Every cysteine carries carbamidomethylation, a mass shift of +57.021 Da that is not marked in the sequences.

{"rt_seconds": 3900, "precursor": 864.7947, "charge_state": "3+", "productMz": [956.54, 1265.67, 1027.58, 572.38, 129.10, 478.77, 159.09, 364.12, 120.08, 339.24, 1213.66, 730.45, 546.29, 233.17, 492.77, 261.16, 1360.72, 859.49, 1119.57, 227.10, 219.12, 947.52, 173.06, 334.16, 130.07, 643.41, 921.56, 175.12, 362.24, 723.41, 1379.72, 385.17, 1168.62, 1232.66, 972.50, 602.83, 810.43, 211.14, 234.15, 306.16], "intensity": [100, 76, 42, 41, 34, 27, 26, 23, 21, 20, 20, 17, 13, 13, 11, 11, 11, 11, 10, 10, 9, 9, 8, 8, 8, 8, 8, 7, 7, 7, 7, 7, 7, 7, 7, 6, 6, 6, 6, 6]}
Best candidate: [+43.0058]-ESKKEDLVFIFWAPESAPLKSK
Match confidence: firm
Monoisotopic mass: 2591.3635 Da | Share of listed intensity explained: 72% | Cleavages seen: 13 of 21
Ions assigned:
956.54 y9
1027.58 y10
572.38 y5
129.10 y1-18
478.77 y9^2
159.09 imm W
120.08 imm F
339.24 int. PLK
1213.66 y11
730.45 y7
233.17 int. FI-28
261.16 int. FI
1360.72 y12
859.49 y8
1119.57 b9
227.10 int. PE
173.06 b1
334.16 int. FW
643.41 y6
362.24 y3
1379.72 b11
385.17 int. APES
1232.66 b10
972.50 b8
211.14 int. PL
234.15 y2
306.16 int. FW-28

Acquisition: This sample is of Homo sapiens origin. The sample: clinical group: histologically normal; time: adult; material: natural killer cells; extract: basic reversed-phase peptide fractionation; method: basic reversed-phase fractionation, LTQ Orbitrap Elite; fraction: 27. enzyme=trypsin. Ions fragmented via HCD.